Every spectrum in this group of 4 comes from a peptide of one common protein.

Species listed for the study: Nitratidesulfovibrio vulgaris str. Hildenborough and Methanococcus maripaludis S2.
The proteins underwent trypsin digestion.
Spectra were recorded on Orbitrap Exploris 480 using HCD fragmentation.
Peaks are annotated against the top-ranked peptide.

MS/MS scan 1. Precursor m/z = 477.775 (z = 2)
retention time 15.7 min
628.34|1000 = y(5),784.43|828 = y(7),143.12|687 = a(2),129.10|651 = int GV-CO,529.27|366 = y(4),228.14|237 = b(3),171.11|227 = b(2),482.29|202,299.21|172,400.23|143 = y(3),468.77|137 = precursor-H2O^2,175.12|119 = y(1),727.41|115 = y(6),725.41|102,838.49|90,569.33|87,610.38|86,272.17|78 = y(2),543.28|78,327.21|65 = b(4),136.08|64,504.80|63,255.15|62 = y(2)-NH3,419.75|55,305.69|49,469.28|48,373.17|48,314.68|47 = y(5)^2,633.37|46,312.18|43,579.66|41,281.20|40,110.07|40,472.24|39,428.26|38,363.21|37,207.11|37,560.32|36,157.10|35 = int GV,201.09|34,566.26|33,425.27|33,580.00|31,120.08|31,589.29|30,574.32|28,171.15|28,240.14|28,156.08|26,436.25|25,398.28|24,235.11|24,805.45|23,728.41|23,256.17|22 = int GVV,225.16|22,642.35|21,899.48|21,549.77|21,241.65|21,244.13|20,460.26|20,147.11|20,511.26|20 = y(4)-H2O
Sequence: GLGVVEQPR
Chance of being right: 0.99
Likely co-fragmented peptide: AVKEDVKEAVLDKGLHR (4+, m/z 477.53): 299.21 -> b(3) | 312.18 -> y(2) | 425.27 -> y(3) | 428.26 -> b(4) | 482.29 -> y(4) | 543.28 -> b(5) | 610.38 -> y(5) | 642.35 -> b(6) | 725.41 -> y(6) | 838.49 -> y(7) | 899.48 -> b(8)

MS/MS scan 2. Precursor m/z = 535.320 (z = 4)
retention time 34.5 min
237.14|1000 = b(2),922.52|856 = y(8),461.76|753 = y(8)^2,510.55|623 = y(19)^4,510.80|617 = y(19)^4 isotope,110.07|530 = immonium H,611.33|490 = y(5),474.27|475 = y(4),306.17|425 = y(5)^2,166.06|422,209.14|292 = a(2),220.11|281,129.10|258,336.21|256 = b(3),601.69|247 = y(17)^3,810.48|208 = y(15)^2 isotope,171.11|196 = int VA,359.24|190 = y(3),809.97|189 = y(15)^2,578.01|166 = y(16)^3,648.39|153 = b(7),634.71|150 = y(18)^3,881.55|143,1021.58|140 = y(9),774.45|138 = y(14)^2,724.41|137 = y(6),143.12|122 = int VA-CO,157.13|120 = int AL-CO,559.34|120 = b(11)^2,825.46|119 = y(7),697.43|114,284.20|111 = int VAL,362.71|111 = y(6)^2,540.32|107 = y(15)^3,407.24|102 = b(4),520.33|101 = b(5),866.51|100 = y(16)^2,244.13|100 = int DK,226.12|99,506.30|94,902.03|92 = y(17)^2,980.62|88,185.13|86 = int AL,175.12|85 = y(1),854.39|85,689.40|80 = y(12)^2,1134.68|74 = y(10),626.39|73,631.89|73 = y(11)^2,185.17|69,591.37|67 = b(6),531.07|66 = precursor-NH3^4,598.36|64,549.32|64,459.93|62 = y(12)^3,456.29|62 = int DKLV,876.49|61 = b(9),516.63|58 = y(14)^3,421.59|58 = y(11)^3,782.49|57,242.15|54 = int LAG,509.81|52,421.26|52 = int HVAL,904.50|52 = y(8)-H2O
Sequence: VHVALAGLDKLVPTLHDALR
Chance of being right: 0.99

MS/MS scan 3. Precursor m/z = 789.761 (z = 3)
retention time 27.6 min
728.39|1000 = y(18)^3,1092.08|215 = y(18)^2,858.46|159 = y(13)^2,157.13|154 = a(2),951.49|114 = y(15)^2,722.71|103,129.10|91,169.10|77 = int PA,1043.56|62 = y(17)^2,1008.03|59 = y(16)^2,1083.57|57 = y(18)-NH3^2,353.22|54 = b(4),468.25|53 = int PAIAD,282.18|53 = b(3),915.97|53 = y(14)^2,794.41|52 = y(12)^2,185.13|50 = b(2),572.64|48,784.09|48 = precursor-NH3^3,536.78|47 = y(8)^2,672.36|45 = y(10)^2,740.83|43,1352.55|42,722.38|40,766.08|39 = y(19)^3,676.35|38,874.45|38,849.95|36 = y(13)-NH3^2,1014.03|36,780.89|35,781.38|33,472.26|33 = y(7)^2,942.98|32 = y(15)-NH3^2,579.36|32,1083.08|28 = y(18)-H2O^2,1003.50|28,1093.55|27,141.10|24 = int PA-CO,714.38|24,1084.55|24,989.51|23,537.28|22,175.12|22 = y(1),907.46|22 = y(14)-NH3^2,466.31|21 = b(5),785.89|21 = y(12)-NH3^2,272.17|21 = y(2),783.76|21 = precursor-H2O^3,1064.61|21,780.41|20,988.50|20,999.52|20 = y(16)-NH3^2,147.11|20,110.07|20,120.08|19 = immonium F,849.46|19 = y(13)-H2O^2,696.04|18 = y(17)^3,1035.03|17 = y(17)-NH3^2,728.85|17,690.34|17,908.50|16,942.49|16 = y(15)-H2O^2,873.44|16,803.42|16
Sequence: ALPAIADKPFRDEWETVRPR
Chance of being right: 0.99

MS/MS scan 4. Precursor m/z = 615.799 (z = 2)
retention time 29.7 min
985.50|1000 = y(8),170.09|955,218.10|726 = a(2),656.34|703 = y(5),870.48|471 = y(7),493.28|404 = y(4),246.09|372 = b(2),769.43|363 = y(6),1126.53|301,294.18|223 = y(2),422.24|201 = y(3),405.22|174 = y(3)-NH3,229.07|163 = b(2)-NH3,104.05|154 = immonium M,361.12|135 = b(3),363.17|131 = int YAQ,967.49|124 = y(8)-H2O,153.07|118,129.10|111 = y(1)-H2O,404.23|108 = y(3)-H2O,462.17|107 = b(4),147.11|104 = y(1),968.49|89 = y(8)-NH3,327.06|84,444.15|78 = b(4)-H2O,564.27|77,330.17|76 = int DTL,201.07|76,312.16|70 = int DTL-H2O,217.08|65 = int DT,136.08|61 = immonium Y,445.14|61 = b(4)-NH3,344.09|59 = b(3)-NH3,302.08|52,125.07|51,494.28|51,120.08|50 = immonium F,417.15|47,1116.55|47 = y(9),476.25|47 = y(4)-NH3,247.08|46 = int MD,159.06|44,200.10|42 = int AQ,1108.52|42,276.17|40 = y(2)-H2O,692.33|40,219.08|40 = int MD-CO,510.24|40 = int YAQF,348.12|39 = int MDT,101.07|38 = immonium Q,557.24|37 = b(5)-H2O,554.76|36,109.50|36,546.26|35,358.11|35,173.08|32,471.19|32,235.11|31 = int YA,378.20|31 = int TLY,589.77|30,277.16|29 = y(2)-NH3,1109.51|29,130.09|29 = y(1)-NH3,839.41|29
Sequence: NMDTLYAQFK
Chance of being right: 0.99

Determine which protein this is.
Iron-sulfur cluster-binding protein (DVU_3033, Q726S3, Nitratidesulfovibrio vulgaris).

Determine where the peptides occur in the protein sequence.
NMDTLYAQFK (64-73), VHVALAGLDKLVPTLHDALR (233-252), ALPAIADKPFRDEWETVRPR (449-468), GLGVVEQPR (620-628).

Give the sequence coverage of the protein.
Covered residues: 59/717 (8%).